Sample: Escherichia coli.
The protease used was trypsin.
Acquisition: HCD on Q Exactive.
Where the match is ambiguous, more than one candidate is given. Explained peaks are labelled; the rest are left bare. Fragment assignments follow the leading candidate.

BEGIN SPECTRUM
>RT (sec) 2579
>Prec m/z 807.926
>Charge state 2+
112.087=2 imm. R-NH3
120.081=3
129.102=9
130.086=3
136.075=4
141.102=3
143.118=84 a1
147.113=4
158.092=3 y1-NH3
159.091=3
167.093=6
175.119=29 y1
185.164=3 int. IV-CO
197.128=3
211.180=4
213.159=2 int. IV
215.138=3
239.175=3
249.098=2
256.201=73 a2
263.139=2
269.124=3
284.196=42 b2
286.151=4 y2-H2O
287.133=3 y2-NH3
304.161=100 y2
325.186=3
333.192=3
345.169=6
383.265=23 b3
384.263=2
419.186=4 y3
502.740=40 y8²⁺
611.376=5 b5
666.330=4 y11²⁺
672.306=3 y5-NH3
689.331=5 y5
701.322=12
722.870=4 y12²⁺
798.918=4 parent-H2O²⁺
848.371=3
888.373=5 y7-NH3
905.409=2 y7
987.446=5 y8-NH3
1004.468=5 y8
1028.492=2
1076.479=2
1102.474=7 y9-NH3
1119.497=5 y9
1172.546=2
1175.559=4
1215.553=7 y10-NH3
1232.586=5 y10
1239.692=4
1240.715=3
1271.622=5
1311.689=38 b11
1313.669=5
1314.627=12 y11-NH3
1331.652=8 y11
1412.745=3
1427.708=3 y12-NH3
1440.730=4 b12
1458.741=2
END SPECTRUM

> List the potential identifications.
[+57.0215]-IIVIDVSENRDER
Confidence: fairly confident
Other possibilities: none

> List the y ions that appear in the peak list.
y1, y2, y3, y5, y7, y8, y9, y10, y11 and y12.

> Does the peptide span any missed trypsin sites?
1, after R10.

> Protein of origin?
Peptide deformylase (def, P0A6K5), residues 58 to 70.